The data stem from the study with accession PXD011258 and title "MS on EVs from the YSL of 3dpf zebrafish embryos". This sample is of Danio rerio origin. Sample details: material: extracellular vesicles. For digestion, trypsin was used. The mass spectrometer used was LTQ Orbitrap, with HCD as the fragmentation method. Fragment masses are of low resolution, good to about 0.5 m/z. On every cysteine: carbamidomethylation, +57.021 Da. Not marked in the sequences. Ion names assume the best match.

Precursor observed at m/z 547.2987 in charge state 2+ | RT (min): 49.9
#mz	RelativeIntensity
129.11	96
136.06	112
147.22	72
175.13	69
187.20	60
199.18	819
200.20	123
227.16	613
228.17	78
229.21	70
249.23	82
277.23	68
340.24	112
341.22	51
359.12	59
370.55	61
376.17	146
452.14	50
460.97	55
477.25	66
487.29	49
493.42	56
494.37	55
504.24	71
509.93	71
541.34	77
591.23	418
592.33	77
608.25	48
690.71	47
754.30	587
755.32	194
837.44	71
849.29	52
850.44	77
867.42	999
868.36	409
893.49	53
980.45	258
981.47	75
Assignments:
- y1, 147.22
- y3, 376.17
- y4, 504.24
- y5, 591.23
- y6, 754.30
- y7, 867.42
- y8, 980.45
- b2, 227.16
- b3, 340.24
- y1-H2O, 129.11
- y3-NH3, 359.12
- y4-NH3, 487.29
- y7-NH3, 850.44
- a2, 199.18
- imm. Y, 136.06
- y5 isotope, 592.33
- y6 isotope, 755.32
- y7 isotope, 868.36
- y8 isotope, 981.47
Proposed sequence: ILLYSQNDK
Match probability: 99%
Mods: none; Monoisotopic mass: 1092.5815 Da; Protein's organism: Danio rerio; Order not fixed by the main ion series: N7-D8